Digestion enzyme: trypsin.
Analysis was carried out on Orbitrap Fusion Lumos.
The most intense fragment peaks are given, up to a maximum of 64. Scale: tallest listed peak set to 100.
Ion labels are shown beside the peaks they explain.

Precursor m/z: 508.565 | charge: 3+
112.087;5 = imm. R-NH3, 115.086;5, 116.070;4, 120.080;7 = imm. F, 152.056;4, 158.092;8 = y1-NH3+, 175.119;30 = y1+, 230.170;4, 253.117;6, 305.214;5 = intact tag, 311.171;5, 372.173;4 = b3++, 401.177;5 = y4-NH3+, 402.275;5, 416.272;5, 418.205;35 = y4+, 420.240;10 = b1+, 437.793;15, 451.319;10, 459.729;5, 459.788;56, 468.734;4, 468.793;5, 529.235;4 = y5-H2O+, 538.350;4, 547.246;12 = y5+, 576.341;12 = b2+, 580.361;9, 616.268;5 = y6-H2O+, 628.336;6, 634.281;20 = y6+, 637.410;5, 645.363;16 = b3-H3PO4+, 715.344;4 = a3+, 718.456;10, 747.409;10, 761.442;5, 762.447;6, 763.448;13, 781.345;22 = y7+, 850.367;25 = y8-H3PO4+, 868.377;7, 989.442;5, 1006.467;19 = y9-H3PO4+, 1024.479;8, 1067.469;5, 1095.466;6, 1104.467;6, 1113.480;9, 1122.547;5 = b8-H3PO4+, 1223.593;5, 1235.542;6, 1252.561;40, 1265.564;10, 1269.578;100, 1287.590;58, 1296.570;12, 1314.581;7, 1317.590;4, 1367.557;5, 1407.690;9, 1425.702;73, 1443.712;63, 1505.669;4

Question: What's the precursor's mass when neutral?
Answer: 1522.673 Da [(m/z − 1.00728) × 3].

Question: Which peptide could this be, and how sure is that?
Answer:
- [TMTpro]-DRS[Phospho]FSEGGER (99%)

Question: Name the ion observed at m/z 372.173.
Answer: Assignment for m/z 372.173: b3++, i.e. the first 3 residues (DRS), charge 2+.

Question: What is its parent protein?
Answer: mRNA decay activator protein ZFP36L1 (Zfp36l1, P23950), residues 88 to 97.

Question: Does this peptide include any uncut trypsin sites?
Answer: The sequence shows 1: after R2.